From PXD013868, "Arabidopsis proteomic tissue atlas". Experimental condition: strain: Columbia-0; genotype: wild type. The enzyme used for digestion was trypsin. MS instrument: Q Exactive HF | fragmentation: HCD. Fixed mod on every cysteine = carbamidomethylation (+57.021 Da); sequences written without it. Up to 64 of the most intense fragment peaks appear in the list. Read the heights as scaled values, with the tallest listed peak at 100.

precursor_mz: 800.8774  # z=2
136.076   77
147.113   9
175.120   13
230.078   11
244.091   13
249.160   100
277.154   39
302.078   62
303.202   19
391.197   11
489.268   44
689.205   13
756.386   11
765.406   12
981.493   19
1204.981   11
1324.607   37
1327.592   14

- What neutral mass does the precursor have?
  The value is 1599.740 Da, the product of (m/z − 1.00728) and 2.

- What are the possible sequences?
    YLNDNSEYIGEGVK (high)

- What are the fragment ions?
  136.076 Y immonium
147.113 y1
230.078 int ND
244.091 int GEG
249.160 a2
277.154 b2
303.202 y3
391.197 b3
489.268 y5
765.406 y7
981.493 y9
1324.607 y12

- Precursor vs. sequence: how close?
  The calculated m/z is 800.8781, so the error is -0.9 ppm.

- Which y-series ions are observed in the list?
  y1, y3, y5, y7, y9 and y12.

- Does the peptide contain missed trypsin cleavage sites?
  No, none.

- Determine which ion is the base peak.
  Ion a2 is the peak at m/z 249.160: the first 2 residues (YL), charge 1+, minus CO.